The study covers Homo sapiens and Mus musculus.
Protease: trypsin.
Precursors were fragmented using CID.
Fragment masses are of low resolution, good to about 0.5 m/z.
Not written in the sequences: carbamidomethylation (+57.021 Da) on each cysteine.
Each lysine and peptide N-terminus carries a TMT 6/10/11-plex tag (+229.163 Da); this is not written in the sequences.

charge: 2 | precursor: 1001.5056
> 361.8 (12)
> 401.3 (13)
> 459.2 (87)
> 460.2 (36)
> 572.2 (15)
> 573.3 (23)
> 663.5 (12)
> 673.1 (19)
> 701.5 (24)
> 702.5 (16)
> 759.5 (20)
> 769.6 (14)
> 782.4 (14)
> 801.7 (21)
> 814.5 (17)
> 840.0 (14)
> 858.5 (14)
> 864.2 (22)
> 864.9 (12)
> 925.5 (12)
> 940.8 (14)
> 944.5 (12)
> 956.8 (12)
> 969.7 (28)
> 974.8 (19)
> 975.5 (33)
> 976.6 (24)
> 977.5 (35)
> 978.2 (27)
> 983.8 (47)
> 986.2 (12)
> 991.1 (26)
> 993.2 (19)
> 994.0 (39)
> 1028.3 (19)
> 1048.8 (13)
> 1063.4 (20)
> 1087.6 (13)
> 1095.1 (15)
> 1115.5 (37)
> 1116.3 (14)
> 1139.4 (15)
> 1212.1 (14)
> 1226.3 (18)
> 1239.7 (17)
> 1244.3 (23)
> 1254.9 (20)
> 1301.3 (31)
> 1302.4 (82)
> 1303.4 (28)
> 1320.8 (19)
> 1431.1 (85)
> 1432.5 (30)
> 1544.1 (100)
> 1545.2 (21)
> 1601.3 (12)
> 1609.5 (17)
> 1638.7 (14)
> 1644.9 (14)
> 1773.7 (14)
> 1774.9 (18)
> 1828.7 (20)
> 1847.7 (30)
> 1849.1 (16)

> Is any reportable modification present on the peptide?
None to report.

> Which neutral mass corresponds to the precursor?
The value is 2000.997 Da, the product of (m/z − 1.00728) and 2.

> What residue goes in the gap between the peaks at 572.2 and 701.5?
Gap of 129.3 observed, consistent with residue mass 129.0 for glutamate (E).

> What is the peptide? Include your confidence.
NDIEYYSETQELLR (strong, 95%)

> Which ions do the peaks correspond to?
459.2: b2
460.2: b2 isotope
975.5: y8
1301.3: y10
701.5: b4
976.6: y8 isotope
864.2: b5
759.5: y6
572.2: b3
401.3: y3

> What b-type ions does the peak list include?
b2, b3, b4 and b5.

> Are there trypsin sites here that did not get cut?
No missed cleavages.

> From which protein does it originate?
Ubiquitin carboxyl-terminal hydrolase CYLD (Cyld, Q80TQ2, Mus musculus), residues 624 to 637.

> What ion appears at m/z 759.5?
The peak at m/z 759.5 comes from y6, that is, the last 6 residues (TQELLR), charge 1+.